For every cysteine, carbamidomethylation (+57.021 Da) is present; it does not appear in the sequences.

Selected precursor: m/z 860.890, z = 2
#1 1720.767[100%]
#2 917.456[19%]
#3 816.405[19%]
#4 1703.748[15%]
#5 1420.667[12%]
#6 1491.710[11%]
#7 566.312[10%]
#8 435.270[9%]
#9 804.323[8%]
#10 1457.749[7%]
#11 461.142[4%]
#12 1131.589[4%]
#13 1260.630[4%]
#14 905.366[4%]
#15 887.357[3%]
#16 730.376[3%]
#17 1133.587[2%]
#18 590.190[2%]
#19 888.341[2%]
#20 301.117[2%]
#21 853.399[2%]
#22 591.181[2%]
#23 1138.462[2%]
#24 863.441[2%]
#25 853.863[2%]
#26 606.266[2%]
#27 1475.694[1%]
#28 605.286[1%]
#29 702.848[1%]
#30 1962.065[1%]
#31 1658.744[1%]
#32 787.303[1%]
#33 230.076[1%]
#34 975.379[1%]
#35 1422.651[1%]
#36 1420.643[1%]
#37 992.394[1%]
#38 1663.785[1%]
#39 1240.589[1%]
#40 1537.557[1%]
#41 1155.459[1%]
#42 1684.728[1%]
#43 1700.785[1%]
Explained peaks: y3 (435.270) | y4 (566.312) | y6 (816.405) | y7 (917.456) | y8 (1131.589) | y9 (1260.630) | y10 (1420.667) | y11 (1491.710) | b2 (230.076) | b3 (301.117) | b4 (461.142) | b5 (590.190) | b6 (804.323) | b7 (905.366) | b8 (992.394) | b9 (1155.459) | b6-NH3 (787.303) | b7-H2O (887.357) | b7-NH3 (888.341) | b8-NH3 (975.379) | parent (1720.767)
Assignment: DNACEK[hydroxyisobutyryl]TSYMFLR (prob. 0.90)
Modifications: hydroxyisobutyrylation on K6; Elemental formula: C73H113N19O25S2; Cleavages seen: 9 of 12; Protein: [Pyruvate dehydrogenase (acetyl-transferring)] kinase isozyme 3, mitochondrial (Pdk3, Q922H2); Location: 38-50; Taxon: Mus musculus; Observed mass: 1719.765 Da; Stretches of unproven order: D1-N2, F11-R13

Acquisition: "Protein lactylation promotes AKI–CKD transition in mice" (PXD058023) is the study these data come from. The origin of the sample is Mus musculus. The protease here was trypsin. The measurements were made on timsTOF Pro. Note that fragments of known charge are reported as if singly charged.